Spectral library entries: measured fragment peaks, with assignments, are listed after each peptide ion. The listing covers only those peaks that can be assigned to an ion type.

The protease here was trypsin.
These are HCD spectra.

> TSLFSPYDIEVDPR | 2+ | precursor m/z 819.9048
161.09 22 = a2
171.08 42 = b2-H2O
173.13 10 = int. SL-CO
175.12 55 = y1
189.09 56 = b2
201.12 17 = int. SL
233.16 20 = int. LF-CO
235.11 30 = int. FS
254.16 18 = y2-H2O
255.14 30 = y2-NH3
261.16 19 = int. LF
272.17 999 = y2
284.16 203 = b3-H2O
302.17 70 = b3
348.19 27 = int. SLF
376.15 53 = int. PYD
518.26 17 = b5-H2O
615.31 40 = y5
618.28 17 = int. PYDIE
717.35 18 = y12-NH3++
728.39 62 = y6
843.43 33 = y7
1006.49 27 = y8
1103.54 332 = y9
1172.55 15 = y10-H2O
1190.57 170 = y10
1337.64 72 = y11
Estimated confidence: 99%